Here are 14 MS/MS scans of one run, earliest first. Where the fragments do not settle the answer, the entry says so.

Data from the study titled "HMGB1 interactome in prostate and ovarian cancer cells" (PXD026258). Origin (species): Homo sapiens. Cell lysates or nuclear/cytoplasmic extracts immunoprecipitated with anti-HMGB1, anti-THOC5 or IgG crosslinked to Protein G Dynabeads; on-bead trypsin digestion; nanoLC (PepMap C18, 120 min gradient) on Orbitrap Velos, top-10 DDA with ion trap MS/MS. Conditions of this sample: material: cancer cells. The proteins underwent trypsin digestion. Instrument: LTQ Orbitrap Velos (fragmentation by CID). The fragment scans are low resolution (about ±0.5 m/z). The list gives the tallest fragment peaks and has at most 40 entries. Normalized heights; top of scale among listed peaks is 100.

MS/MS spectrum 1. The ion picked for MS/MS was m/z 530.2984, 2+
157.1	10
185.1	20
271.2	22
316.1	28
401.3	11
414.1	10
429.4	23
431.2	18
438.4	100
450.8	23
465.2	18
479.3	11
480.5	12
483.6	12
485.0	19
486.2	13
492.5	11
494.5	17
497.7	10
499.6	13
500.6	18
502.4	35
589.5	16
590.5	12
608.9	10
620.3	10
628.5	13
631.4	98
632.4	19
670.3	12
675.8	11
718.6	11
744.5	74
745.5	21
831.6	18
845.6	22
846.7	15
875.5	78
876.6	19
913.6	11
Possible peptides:
* ALMLENLQK 99%
Fragment annotation: 502.4: y4+; 631.4: y5+ +E; 744.5: y6+ +L; 875.5: y7+ +M; 438.4: y7++; 185.1: b2+ +AL; 316.1: b3+ +M; 913.6: b8+; 157.1: a2+; 401.3: a4+; 429.4: b4+ or y7-H2O++; 632.4: y5+ isotope; 745.5: y6+ isotope; 876.6: y7+ isotope

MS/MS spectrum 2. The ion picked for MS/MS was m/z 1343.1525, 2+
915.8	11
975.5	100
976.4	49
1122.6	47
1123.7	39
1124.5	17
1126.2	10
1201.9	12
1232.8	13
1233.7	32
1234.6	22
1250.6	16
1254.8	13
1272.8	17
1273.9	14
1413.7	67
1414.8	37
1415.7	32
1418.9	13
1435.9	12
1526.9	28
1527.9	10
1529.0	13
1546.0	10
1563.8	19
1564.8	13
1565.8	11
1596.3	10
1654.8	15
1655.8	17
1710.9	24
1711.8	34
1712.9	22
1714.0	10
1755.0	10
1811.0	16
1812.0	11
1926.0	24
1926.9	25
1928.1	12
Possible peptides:
* LMSELVSN[+0.9840]GVQIYQFPTDDDTIAK 70%
* LMSELVSNGVQ[+0.9840]IYQFPTDDDTIAK 15%
Fragment annotation (best match): 975.5: y9+; 1122.6: y10+ +F; 1250.6: y11+ +Q; 1413.7: y12+ +Y; 1526.9: y13+ +I; 1654.8: y14+ +Q; 1811.0: y16+ +GV; 1926.0: y17+ +N[+0.9840]; 1272.8: b12+; 1435.9: b13+ +Y; 1563.8: b14+ +Q; 1710.9: b15+ +F; 1232.8: y11-H2O+; 1233.7: y11-NH3+; 1254.8: b12-H2O+; 1546.0: b14-H2O+; 976.4: y9+ isotope; 1123.7: y10+ isotope; 1234.6: y11-NH3+ isotope; 1273.9: b12+ isotope; 1414.8: y12+ isotope; 1527.9: y13+ isotope; 1564.8: b14+ isotope; 1655.8: y14+ isotope; 1812.0: y16+ isotope; 1926.9: y17+ isotope

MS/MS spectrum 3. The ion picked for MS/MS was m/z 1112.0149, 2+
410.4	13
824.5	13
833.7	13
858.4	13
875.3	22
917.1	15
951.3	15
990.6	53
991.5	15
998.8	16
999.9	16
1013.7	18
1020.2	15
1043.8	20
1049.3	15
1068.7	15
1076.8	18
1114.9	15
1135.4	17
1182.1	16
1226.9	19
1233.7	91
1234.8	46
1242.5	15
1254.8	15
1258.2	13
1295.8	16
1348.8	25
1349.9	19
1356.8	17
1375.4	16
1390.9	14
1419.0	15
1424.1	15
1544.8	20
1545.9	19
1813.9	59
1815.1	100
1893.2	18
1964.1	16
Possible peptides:
* FYVPPTQEDGVDPVEAFAQN 55%
* anything else 45%
Fragment annotation: 990.6: y9+; 1813.9: y17+; 410.4: b3+ +FYV; 1233.7: b11+; 1348.8: b12+ +D; 1544.8: b14+ +PV; 858.4: y8-NH3+; 991.5: y9+ isotope; 1234.8: b11+ isotope; 1349.9: b12+ isotope; 1545.9: b14+ isotope

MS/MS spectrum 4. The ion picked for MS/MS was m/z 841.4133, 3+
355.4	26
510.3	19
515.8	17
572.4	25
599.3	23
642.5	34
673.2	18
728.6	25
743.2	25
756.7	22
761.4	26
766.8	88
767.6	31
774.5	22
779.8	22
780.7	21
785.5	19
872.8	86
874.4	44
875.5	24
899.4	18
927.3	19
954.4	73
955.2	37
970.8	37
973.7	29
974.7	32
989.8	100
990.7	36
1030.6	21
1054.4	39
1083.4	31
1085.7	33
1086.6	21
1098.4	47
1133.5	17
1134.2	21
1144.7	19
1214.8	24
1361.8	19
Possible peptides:
* QEASEAYLVGLFEDTNLCAIHAK 90%
Fragment annotation: 355.4: y3+ +HAK; 642.5: y6+ +CAI; 970.8: y9+ +TNL; 1085.7: y10+ +D; 1214.8: y11+ +E; 1361.8: y12+ +F; 766.8: y14++ +GL; 872.8: y16++ +LV; 954.4: y17++ +Y; 989.8: y18++ +A; 1054.4: y19++ +E; 1133.5: y21++ +AS; 761.4: b7-H2O+; 973.7: b9-H2O+; 974.7: b9-NH3+; 1030.6: b10-H2O+; 572.4: b11-H2O++; 1086.6: y10+ isotope

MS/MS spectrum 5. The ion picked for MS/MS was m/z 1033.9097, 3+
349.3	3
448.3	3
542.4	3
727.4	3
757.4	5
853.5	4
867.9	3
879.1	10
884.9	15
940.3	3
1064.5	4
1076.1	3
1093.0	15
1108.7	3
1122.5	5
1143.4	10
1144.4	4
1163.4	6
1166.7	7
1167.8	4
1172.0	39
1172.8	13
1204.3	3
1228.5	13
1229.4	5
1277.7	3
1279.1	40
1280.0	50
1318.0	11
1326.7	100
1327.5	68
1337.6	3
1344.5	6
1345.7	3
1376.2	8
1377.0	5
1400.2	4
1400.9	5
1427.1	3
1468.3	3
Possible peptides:
* GYQVPVLGTPSLLGQSLLHGQ[+0.9840]LIPTTGPVR 35%
* GYQVPVLGTPSLLGQ[+0.9840]SLLHGQLIPTTGPVR 15%
* anything else 50%
Fragment annotation (best match): 727.4: y7+; 1093.0: y21++; 1143.4: y22++ +T; 1172.0: y23++ +G; 1228.5: y24++ +L; 1326.7: y26++ +PV; 884.9: y26+++; 1376.2: y27++ +V; 349.3: b3+ +GYQ; 448.3: b4+ +V; 757.4: b7+ +PVL; 1318.0: y26-H2O++; 879.1: y17-H2O++ or y26-H2O+++

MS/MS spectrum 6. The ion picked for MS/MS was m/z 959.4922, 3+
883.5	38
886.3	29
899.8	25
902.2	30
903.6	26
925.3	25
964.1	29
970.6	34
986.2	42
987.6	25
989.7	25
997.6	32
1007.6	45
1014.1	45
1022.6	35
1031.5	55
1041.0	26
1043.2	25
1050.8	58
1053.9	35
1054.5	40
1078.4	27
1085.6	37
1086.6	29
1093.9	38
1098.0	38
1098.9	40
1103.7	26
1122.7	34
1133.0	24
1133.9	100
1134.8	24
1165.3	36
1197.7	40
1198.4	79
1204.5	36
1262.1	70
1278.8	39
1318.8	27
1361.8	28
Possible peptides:
* IGALQEASEAYLVGLFEDTNLCAIHAK 90%
Fragment annotation: 1085.6: y10+; 1361.8: y12+ +FE; 989.7: y18++; 1098.0: y20++ +SE; 1133.0: y21++ +A; 1197.7: y22++ +E; 899.8: b9+; 970.6: y9+ or b10+; 1262.1: y23++ or b24++; 1086.6: y10+ isotope

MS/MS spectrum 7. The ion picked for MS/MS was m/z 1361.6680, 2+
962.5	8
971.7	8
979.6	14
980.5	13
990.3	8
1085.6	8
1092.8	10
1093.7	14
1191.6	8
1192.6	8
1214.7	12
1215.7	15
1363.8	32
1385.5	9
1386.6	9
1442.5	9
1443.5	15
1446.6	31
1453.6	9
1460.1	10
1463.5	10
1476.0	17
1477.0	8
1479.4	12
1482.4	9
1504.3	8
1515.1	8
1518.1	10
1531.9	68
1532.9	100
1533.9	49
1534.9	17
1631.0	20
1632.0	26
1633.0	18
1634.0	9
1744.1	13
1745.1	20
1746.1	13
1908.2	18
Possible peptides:
* ALQEACEAYLVGLFEDTNLCAIHAK 60%
* anything else 40%
Fragment annotation: 1085.6: y10+; 1214.7: y11+ +E; 1531.9: y14+ +GLF; 1631.0: y15+ +V; 1744.1: y16+ +L; 979.6: b9+; 1191.6: b11+ +LV; 962.5: b9-NH3+

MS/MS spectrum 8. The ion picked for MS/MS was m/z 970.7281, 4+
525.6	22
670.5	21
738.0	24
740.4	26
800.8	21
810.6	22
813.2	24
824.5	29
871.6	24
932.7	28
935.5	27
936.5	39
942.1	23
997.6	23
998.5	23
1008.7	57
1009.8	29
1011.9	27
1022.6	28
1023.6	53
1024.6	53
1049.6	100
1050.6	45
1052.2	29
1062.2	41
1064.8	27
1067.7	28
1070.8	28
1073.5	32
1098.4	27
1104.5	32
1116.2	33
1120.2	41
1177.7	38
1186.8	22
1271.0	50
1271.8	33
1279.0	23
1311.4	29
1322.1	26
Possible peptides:
* EGGVQLLLTIVDTPGFGDAVDNSNCWQPVIDYIDSK picked at isotope +1 60%
* anything else 40%
Fragment annotation: 740.4: y6+; 1049.6: y9+ +PVI; 525.6: y9++; 1177.7: y10+ +Q; 998.5: y17++; 1120.2: y20++ +GDA; 1271.0: y23++ +PGF; 810.6: b8+; 1024.6: b10+ +TI; 670.5: b13++ +VDT; 935.5: y8-NH3+; 1050.6: y9+ isotope

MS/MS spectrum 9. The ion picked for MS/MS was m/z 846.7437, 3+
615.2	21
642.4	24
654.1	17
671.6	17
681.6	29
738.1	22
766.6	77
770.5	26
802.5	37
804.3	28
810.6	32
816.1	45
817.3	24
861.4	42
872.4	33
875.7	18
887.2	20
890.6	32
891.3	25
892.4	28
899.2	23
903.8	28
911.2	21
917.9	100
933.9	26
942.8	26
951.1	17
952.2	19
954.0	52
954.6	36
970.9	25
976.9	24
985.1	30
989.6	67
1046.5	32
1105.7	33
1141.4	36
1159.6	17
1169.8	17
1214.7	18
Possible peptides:
* QEACEAYLVGLFEDTNLCAIHAK 90%
Fragment annotation: 642.4: y6+; 1214.7: y11+; 681.6: y12++ +F; 738.1: y13++ +L; 766.6: y14++ +G; 816.1: y15++ +V; 872.4: y16++ +L; 954.0: y17++ +Y; 989.6: y18++ +A; 1105.7: y20++ +CE; 1141.4: y21++ +A; 804.3: y22+++ +E; 892.4: b16++; 615.2: b6-NH3+; 891.3: b8-NH3+; 1159.6: b11-H2O+

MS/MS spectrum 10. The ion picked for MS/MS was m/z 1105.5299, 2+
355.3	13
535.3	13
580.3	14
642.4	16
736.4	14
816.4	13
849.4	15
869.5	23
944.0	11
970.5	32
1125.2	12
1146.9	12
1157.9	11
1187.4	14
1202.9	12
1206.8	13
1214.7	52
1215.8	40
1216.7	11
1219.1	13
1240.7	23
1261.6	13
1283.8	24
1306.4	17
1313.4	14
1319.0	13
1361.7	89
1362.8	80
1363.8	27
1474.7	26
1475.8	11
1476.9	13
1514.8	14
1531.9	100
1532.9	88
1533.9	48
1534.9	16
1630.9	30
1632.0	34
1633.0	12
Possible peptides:
* CEAYLVGLFEDTNLCAIHAK 90%
Fragment annotation: 355.3: y3+ +HAK; 642.4: y6+ +CAI; 869.5: y8+ +NL; 970.5: y9+ +T; 1214.7: y11+ +ED; 1361.7: y12+ +F; 1474.7: y13+ +L; 1531.9: y14+ +G; 1630.9: y15+ +V; 580.3: b5+; 736.4: b7+ +VG; 849.4: b8+ +L; 1240.7: b11+ +FED; 1514.8: y14-NH3+; 1215.8: y11+ isotope; 1362.8: y12+ isotope; 1475.8: y13+ isotope; 1532.9: y14+ isotope; 1632.0: y15+ isotope

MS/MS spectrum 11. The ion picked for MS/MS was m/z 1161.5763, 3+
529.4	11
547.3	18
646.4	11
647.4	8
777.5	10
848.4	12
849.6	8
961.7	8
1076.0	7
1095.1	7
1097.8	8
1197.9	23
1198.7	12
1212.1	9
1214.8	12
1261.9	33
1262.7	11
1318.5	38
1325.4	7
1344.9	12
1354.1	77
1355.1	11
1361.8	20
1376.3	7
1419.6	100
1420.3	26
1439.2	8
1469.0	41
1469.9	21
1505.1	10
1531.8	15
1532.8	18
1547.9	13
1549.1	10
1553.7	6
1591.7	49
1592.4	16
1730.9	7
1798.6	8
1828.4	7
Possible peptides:
* [+26.0157]-FQSSAVMALQEASEAYLVGLFEDTNLCAIHAK 35%
* anything else 65%
Fragment annotation: 1214.8: y11+; 1361.8: y12+ +F; 1531.8: y14+ +GL; 1097.8: y20++; 1197.9: y22++ +EA; 1261.9: y23++ +Q; 1318.5: y24++ +L; 1354.1: y25++ +A; 1419.6: y26++ +M; 1469.0: y27++ +V; 1547.9: y29++ +SA; 1591.7: y30++ +S; 547.3: b5+; 646.4: b6+ +V; 777.5: b7+ +M; 848.4: b8+ +A; 961.7: b9+ +L; 1344.9: y25-H2O++; 529.4: b5-H2O+; 849.6: b8+ isotope

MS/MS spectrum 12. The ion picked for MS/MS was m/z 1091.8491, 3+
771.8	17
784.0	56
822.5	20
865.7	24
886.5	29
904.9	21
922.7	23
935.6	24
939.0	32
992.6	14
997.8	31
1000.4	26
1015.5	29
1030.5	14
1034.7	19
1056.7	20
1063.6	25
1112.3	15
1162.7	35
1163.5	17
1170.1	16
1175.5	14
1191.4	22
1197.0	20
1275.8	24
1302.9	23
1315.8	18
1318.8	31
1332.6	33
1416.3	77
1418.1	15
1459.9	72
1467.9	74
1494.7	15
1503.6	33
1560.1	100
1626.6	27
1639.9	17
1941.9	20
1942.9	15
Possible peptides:
* FQSSAVMALQEACEAYLVGLFEDTNLCAIH 90%
Fragment annotation: 886.5: y8+; 1015.5: y9+ +E; 1162.7: y10+ +F; 1275.8: y11+ +L; 1332.6: y12+ +G; 1170.1: y21++; 822.5: b8+; 935.6: b9+ +L; 1063.6: b10+ +Q; 784.0: b15++; 865.7: b16++ +Y; 1941.9: b18+ +LV; 1000.4: b19++ +G; 1056.7: b20++ +L; 1302.9: b24++; 1416.3: b26++ +NL; 1467.9: b27++ +C; 1503.6: b28++ +A; 1560.1: b29++ +I; 1315.8: y12-NH3+; 1318.8: y24-H2O++; 1175.5: b11-NH3+; 1163.5: y10+ isotope; 1942.9: b18+ isotope

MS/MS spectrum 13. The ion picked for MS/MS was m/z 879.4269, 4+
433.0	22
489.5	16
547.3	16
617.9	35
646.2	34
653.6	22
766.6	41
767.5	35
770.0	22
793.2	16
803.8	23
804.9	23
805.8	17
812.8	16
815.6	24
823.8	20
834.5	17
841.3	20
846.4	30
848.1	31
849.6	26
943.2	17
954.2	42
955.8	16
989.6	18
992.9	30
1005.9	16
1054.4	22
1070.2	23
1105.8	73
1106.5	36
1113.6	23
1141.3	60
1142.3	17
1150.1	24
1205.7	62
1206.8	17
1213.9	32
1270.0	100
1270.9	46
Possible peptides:
* [+26.0157]-FQSSAVM[+15.9949]ALQEACEAYLVGLFEDTNLCAIHAK 35%
* anything else 65%
Fragment annotation: 766.6: y14++; 954.2: y17++ +YLV; 989.6: y18++ +A; 1054.4: y19++ +E; 1105.8: y20++ +C; 1141.3: y21++ +A; 1205.7: y22++ +E; 1270.0: y23++ +Q; 547.3: b5+; 646.2: b6+ +V; 793.2: b7+ +M[+15.9949]; 489.5: b9++ +AL; 943.2: b17++; 992.9: b18++ +V; 846.4: b8-H2O+

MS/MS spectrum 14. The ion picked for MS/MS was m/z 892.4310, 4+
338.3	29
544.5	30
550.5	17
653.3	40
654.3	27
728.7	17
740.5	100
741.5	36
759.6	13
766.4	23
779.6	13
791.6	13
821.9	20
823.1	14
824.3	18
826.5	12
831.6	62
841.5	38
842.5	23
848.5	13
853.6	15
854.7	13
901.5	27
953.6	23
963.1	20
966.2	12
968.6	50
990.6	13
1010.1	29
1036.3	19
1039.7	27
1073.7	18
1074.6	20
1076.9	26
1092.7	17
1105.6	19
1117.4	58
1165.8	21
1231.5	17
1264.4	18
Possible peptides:
* MNPNSPSITYDISQLFDFIDDLADLSCLVYR picked at isotope +1 85%
* anything else 15%
Fragment annotation: 338.3: y2+ +YR; 550.5: y4+ +LV; 653.3: y5+ +C; 740.5: y6+ +S; 853.6: y7+ +L; 968.6: y8+ +D; 1039.7: y9+ +A; 1073.7: y18++; 1117.4: y19++ +S; 1231.5: y21++ +DI; 841.5: b8+; 1105.6: b10+ +TY; 831.6: b15++; 1036.3: b18++ +FDF; 1092.7: b19++ +I; 1264.4: b22++ +DDL; 741.5: y6+ isotope; 842.5: b8+ isotope